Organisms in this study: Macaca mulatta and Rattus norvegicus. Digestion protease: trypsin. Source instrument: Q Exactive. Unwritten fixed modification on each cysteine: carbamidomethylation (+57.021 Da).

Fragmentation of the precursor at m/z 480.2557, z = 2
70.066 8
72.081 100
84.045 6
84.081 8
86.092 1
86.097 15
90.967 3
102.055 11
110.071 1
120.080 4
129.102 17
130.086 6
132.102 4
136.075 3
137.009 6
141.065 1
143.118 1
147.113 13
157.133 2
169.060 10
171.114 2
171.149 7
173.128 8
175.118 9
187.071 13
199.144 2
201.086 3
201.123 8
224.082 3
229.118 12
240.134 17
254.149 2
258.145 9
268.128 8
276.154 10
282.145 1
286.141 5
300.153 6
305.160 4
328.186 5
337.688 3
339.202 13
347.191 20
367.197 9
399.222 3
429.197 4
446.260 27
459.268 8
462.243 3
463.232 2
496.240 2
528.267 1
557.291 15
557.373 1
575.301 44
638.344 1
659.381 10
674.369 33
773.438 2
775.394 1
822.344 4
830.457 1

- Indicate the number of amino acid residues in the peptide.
  The peptide is 9 residues long.

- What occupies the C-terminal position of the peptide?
  Lysine [K].

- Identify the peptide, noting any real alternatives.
  1. EGVVQ[Deamidated]VAEK (secure)

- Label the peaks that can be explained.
  72.081 Imm-V | 575.301 y(5) | 674.369 y(6) | 446.260 y(4) | 347.191 y(3) | 129.102 y(1)-H2O | 557.291 y(5)-H2O | 147.113 y(1) | 187.071 b(2) | 229.118 int VQ[Deamidated] | 102.055 a(1) | 169.060 b(2)-H2O | 276.154 y(2) | 367.197 b(4)-H2O | 258.145 a(3) | 84.081 Imm-K-NH3 | 201.123 int VQ[Deamidated]-CO | 268.128 b(3)-H2O | 171.149 int VV-CO | 300.153 int Q[Deamidated]VA | 130.086 y(1)-NH3 | 84.045 Imm-E-H2O | 328.186 int VVQ[Deamidated] | 286.141 b(3) | 429.197 int Q[Deamidated]VAE | 201.086 int AE | 399.222 int VQ[Deamidated]VA | 337.688 y(6)^2 | 773.438 y(7) | 496.240 b(5)-H2O | 199.144 int VV | 171.114 int VA | 830.457 y(8) | 143.118 int VA-CO